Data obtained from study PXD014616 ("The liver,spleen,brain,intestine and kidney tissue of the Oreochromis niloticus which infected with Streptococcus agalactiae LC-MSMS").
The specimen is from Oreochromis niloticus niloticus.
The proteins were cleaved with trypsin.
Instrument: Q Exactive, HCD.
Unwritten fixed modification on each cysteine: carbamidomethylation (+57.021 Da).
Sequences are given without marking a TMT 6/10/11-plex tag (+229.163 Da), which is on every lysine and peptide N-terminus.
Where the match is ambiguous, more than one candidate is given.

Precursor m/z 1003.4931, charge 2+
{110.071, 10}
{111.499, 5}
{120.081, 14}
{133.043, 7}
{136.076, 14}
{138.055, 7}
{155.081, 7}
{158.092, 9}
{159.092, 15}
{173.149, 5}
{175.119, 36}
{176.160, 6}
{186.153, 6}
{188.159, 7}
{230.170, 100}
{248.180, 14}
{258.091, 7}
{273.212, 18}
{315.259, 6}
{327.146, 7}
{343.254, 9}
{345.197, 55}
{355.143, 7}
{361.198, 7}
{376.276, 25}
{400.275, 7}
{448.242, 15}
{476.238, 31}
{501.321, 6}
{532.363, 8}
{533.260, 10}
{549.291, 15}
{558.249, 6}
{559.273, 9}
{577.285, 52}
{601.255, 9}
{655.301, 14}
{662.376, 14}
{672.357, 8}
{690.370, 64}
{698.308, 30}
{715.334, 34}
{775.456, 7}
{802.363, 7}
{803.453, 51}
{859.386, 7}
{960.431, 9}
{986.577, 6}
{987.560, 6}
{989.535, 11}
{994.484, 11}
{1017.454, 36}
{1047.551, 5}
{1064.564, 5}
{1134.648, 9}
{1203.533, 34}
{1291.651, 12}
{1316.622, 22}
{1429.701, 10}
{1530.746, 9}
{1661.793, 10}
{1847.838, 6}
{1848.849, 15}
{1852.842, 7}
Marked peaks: C(cam) immonium at 133.043, y1-NH3 at 158.092, W immonium at 159.092, y1 at 175.119, tag ion at 230.170, PC internal at 258.091, b1 at 345.197, PPC internal at 355.143, y2 at 361.198, a2 at 448.242, b2 at 476.238, a3 at 549.291, b3-H2O at 559.273, b3 at 577.285, y4-NH3 at 601.255, a4 at 662.376, b4-H2O at 672.357, b4 at 690.370, y5-NH3 at 698.308, y5 at 715.334, a5 at 775.456, y6 at 802.363, b5 at 803.453, y7 at 859.386, y8 at 960.431, b6 at 989.535, parent-H2O²⁺ at 994.484, y9 at 1017.454, y10 at 1203.533, b10 at 1291.651, y11 at 1316.622, y12 at 1429.701, y13 at 1530.746, y14 at 1661.793
Sequence: DMTLLWGTGSPPCWR, probability 99%
PTMs: only the fixed ones
Chemical formula: C87[13C]4H137N22[15N]O24S2
Theoretical neutral mass: 2004.9753 Da
Intensity explained: 74%
Bond coverage: 12 of 14
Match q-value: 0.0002
Residues whose order the peaks leave open: P11-C13